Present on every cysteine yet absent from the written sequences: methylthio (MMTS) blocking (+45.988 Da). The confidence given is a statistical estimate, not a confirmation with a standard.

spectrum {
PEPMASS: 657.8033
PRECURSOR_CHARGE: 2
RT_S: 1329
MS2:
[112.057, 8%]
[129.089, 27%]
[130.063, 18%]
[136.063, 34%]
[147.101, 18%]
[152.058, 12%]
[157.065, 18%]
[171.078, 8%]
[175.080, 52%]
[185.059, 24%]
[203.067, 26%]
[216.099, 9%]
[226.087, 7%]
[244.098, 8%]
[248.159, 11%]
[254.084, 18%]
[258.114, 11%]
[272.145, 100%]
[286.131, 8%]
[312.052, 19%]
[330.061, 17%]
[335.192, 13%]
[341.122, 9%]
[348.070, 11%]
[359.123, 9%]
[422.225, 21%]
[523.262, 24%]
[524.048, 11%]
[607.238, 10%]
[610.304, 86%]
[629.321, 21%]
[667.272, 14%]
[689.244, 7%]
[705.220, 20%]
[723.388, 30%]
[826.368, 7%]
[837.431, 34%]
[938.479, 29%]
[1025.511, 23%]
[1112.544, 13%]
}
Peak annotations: 248.159 [y2 +TK]; 335.192 [y3 +S]; 422.225 [y4 +S]; 610.304 [y6 +ST]; 723.388 [y7 +I]; 837.431 [y8 +N]; 938.479 [y9 +T]; 1025.511 [y10 +S]; 1112.544 [y11 +S]; 203.067 [b2 +DS]; 185.059 [b2-H2O]; 359.123 [b4-H2O]
Assignment: DSSSTNISTSSTK (confidence 99%)
Modifications: none
Monoisotopic mass: 1313.5947 Da
Cleavages seen: 9 of 12
Precursor neutral mass: 1313.592 Da
Order taken from the database: D1-S2, S8-T9, T12-K13

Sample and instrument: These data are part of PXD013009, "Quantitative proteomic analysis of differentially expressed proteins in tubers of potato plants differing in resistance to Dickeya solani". Source organism: Solanum tuberosum. Sample details: material: tuber tissue. The proteins were cleaved with trypsin. Instrument used: Q Exactive.